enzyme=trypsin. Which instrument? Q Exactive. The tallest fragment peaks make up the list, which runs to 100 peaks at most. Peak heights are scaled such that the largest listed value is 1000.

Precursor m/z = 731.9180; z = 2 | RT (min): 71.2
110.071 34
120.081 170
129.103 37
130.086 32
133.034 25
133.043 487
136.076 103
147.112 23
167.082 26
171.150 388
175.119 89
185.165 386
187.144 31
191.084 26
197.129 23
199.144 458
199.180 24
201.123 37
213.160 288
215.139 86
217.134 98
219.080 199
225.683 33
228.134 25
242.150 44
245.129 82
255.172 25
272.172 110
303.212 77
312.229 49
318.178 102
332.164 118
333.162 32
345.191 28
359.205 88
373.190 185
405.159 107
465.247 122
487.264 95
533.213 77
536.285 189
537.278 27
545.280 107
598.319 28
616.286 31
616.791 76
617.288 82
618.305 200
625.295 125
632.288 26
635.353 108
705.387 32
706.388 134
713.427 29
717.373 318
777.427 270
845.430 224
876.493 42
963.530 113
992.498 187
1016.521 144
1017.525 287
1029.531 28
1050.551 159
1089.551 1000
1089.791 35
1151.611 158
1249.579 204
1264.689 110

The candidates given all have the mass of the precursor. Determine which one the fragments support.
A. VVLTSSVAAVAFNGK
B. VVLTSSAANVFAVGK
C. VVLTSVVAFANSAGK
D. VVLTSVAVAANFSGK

Answer: A

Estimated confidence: secure
Assigned peaks: imm F 120.081, y1-H2O 129.103, y1-NH3 130.086, y1 147.112, a2 171.150, b2 199.144, int. VAA 242.150, b3 312.229, y3 318.178, y4 465.247, y5 536.285, y6 635.353, y7 706.388, y8 777.427, y9 876.493, y10 963.530, y11 1050.551, y12 1151.611, y13 1264.689